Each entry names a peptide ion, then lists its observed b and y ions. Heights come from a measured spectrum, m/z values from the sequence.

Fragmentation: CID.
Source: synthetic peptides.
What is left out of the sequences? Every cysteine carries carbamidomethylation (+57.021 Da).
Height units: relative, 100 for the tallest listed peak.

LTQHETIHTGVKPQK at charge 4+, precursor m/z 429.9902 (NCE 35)
138.089[3.2] = y2²⁺
147.113[5.4] = y1
167.445[1.8] = y4³⁺
186.616[6.7] = y3²⁺
200.467[0.5] = y5³⁺
215.139[28.6] = b2
219.475[0.6] = y6³⁺
240.632[6.0] = b4²⁺
253.157[0.4] = y7³⁺
275.171[0.7] = y2
300.197[5.0] = y5²⁺
305.153[6.4] = b5²⁺
328.708[4.8] = y6²⁺
343.198[4.0] = b3
354.517[6.0] = b9³⁺
355.677[6.7] = b6²⁺
370.221[15.1] = y10³⁺
372.224[25.0] = y3
379.232[33.0] = y7²⁺
406.547[9.9] = b11³⁺
412.219[58.9] = b7²⁺
413.235[18.2] = y11³⁺
447.761[28.6] = y8²⁺
449.246[8.0] = b12³⁺
458.921[56.8] = y12³⁺
480.257[7.8] = b4
500.319[5.8] = y4
501.607[100.0] = y13³⁺
504.303[7.6] = y9²⁺
524.283[32.7] = b14³⁺
554.827[30.9] = y10²⁺
559.783[34.5] = b10²⁺
599.388[8.4] = y5
609.299[19.1] = b5
609.317[19.1] = b11²⁺
619.349[31.3] = y11²⁺
656.409[10.5] = y6
687.878[42.2] = y12²⁺
710.347[5.8] = b6
721.891[1.2] = b13²⁺
757.457[10.1] = y7
823.431[2.0] = b7
1108.647[0.4] = y10

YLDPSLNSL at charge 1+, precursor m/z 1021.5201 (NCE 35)
333.177[1.0] = y3
392.182[2.3] = b3
446.261[1.7] = y4
489.234[0.9] = b4
533.293[1.4] = y5
576.266[8.4] = b5
630.346[100.0] = y6
689.350[52.2] = b6
745.373[44.8] = y7
803.393[52.4] = b7
858.457[0.9] = y8
890.425[49.5] = b8

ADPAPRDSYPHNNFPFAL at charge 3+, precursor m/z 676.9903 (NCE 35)
203.139[2.9] = y2
284.124[1.4] = b3
350.207[1.2] = y3
355.161[2.1] = b4
362.175[0.4] = b7²⁺
447.260[16.4] = y4
452.214[0.6] = b5
480.240[0.8] = y8²⁺
487.222[1.8] = b9²⁺
528.767[5.8] = y9²⁺
535.749[1.7] = b10²⁺
594.329[4.4] = y5
604.278[3.4] = b11²⁺
608.315[1.5] = b6
610.298[22.6] = y10²⁺
661.300[3.6] = b12²⁺
708.372[1.1] = y6
711.328[0.5] = y12²⁺
718.321[3.4] = b13²⁺
723.342[1.7] = b7
789.378[0.5] = y13²⁺
791.855[60.8] = b14²⁺
810.374[1.0] = b8
822.414[1.2] = y7
837.905[6.7] = y14²⁺
840.382[3.2] = b15²⁺
873.423[1.7] = y15²⁺
913.916[100.0] = b16²⁺
959.473[0.9] = y8
973.437[1.4] = b9
979.463[1.4] = y17²⁺
1056.526[0.8] = y9
1070.490[0.3] = b10
1207.549[0.3] = b11
1219.589[0.1] = y10
1435.635[0.1] = b13
1582.703[0.1] = b14

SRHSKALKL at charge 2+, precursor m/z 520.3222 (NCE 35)
244.140[2.4] = b2
260.197[8.2] = y2
286.710[0.1] = y5²⁺
298.667[0.2] = b5²⁺
334.185[0.9] = b6²⁺
373.281[3.5] = y3
381.199[1.4] = b3
390.727[10.2] = b7²⁺
398.756[0.6] = y7²⁺
444.318[2.5] = y4
454.775[100.0] = b8²⁺
468.231[1.5] = b4
476.806[1.9] = y8²⁺
572.413[0.5] = y5
596.326[7.2] = b5
659.445[1.1] = y6
667.363[6.1] = b6
780.448[29.2] = b7
796.504[2.6] = y7
908.542[0.1] = b8

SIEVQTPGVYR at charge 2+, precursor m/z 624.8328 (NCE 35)
175.119[0.2] = y1
201.123[12.8] = b2
296.166[0.3] = y5²⁺
330.166[33.4] = b3
338.182[24.0] = y2
346.690[0.5] = y6²⁺
429.234[40.6] = b4
437.251[1.9] = y3
460.253[2.9] = y8²⁺
494.272[5.1] = y4
524.775[40.6] = y9²⁺
557.293[23.9] = b5
581.317[2.4] = y10²⁺
591.325[100.0] = y5
658.341[42.2] = b6
692.373[83.6] = y6
755.393[0.6] = b7
812.415[1.7] = b8
820.431[80.7] = y7
911.483[16.1] = b9
919.500[35.2] = y8
1048.542[26.2] = y9
1074.547[4.6] = b10
1161.626[0.1] = y10

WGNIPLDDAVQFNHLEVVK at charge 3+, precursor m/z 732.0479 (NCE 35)
244.108[0.8] = b2
246.181[0.2] = y2
294.192[0.1] = y5²⁺
345.250[0.4] = y3
358.151[7.2] = b3
362.721[0.1] = y6²⁺
419.743[0.1] = y7²⁺
471.235[6.6] = b4
474.292[0.4] = y4
493.277[0.5] = y8²⁺
557.306[0.7] = y9²⁺
568.288[0.1] = b5
587.376[0.4] = y5
606.840[0.7] = y10²⁺
642.359[0.8] = y11²⁺
681.372[0.2] = b6
699.872[1.4] = y12²⁺
724.435[0.5] = y6
757.386[0.9] = y13²⁺
796.399[0.3] = b7
838.478[0.7] = y7
862.454[100.0] = y15²⁺
911.426[0.4] = b8
918.996[7.2] = y16²⁺
925.447[0.2] = b16²⁺
982.463[0.1] = b9
985.547[1.0] = y8
1081.531[0.1] = b10
1113.605[0.7] = y9
1209.590[0.1] = b11
1212.674[0.2] = y10
1283.711[0.2] = y11
1356.658[0.1] = b12
1398.738[0.2] = y12
1513.765[0.1] = y13
1723.901[0.1] = y15

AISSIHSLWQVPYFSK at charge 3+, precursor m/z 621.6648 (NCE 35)
185.128[1.7] = b2
191.110[0.1] = y3²⁺
234.145[0.6] = y2
272.160[0.6] = b3
321.168[5.9] = y5²⁺
359.193[0.1] = b4
370.703[3.1] = y6²⁺
381.213[1.0] = y3
405.229[0.4] = b8²⁺
434.732[3.4] = y7²⁺
472.277[0.4] = b5
498.269[8.6] = b9²⁺
527.771[8.9] = y8²⁺
544.277[2.3] = y4
562.298[23.2] = b10²⁺
584.313[0.5] = y9²⁺
611.833[40.3] = b11²⁺
627.830[0.1] = y10²⁺
641.329[54.3] = y5
660.359[0.4] = b12²⁺
696.359[2.2] = y11²⁺
696.367[2.2] = b7
740.398[16.4] = y6
752.901[2.0] = y12²⁺
796.417[4.1] = y13²⁺
809.452[6.2] = b8
815.425[1.3] = b14²⁺
839.933[100.0] = y14²⁺
858.941[0.7] = b15²⁺
868.456[8.8] = y7
896.475[0.6] = y15²⁺
995.531[3.8] = b9
1054.536[1.4] = y8
1123.589[3.9] = b10
1167.620[0.1] = y9
1222.658[2.0] = b11
1254.652[0.1] = y10
1391.711[0.1] = y11
1482.774[0.1] = b13

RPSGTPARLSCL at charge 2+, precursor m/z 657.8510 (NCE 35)
254.161[5.5] = b2
292.133[6.8] = y2
334.180[0.1] = b7²⁺
341.193[1.5] = b3
360.197[0.7] = y6²⁺
379.165[3.6] = y3
398.215[6.0] = b4
408.723[1.8] = y7²⁺
412.230[16.3] = b8²⁺
459.247[2.0] = y8²⁺
468.772[5.0] = b9²⁺
487.758[0.1] = y9²⁺
492.249[2.7] = y4
499.262[12.3] = b5
512.288[15.0] = b10²⁺
531.274[0.6] = y10²⁺
579.800[11.3] = y11²⁺
592.304[100.0] = b11²⁺
596.315[2.4] = b6
667.352[4.6] = b7
719.387[0.9] = y6
816.440[11.6] = y7
823.453[1.1] = b8
917.487[3.3] = y8
936.537[0.6] = b9
974.509[4.6] = y9
1023.569[0.1] = b10
1061.541[9.7] = y10
1158.594[35.6] = y11
1183.600[0.4] = b11